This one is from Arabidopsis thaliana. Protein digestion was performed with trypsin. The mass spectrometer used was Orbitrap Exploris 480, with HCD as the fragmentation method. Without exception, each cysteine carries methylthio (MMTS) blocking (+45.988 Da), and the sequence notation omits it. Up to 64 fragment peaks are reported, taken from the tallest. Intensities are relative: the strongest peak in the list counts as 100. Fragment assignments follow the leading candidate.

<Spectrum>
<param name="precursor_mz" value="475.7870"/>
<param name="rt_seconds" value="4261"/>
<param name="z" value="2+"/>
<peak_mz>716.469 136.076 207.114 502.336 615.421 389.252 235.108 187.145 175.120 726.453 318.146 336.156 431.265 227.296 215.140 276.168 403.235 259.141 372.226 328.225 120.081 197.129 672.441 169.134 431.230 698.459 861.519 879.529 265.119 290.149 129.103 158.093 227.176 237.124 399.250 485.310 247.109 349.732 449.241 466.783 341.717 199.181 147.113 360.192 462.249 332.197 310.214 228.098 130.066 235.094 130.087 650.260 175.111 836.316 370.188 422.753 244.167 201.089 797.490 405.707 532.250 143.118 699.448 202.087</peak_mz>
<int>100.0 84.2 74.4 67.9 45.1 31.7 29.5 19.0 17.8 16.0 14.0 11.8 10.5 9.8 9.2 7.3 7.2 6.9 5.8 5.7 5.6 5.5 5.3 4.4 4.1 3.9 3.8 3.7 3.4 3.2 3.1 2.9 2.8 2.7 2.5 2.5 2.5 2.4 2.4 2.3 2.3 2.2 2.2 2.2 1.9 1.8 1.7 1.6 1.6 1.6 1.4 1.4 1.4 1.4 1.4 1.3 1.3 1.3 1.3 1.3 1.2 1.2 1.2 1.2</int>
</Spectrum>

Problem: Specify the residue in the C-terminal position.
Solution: Arginine, R.

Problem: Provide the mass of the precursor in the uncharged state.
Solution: Take the m/z, subtract 1.00728, multiply what remains by 2, and you get 949.559 Da.

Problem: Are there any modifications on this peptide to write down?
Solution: None.

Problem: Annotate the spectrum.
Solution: {"imm Y": 136.076, "y1-NH3": 158.093, "y1": 175.120, "internal-TL-CO": 187.145, "internal-TL-H2O": 197.129, "internal-LL-CO": 199.181, "a2": 207.114, "internal-TL": 215.140, "internal-LL": 227.176, "b2": 235.108, "internal-YT-CO": 237.124, "internal-YT-H2O": 247.109, "y2-NH3": 259.141, "internal-YT": 265.119, "y2": 276.168, "internal-TLL-H2O": 310.214, "b3-H2O": 318.146, "internal-TLL": 328.225, "b3": 336.156, "y6-H2O++": 349.732, "y3-NH3": 372.226, "y3": 389.252, "b4-H2O": 431.230, "y7-H2O++": 431.265, "b4": 449.241, "prec-H2O++": 466.783, "y4-NH3": 485.310, "y4": 502.336, "y5": 615.421, "y6-H2O": 698.459, "y6-NH3": 699.448, "y6": 716.469, "y7-H2O": 861.519, "y7": 879.529}

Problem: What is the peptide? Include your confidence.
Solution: AYTLLLTR
Match confidence: secure

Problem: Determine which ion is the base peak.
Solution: m/z 716.469 is y6: the last 6 residues (TLLLTR), charge 1+.

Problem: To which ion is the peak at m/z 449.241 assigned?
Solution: Peak at m/z 449.241, assigned b4: the first 4 residues (AYTL), charge 1+.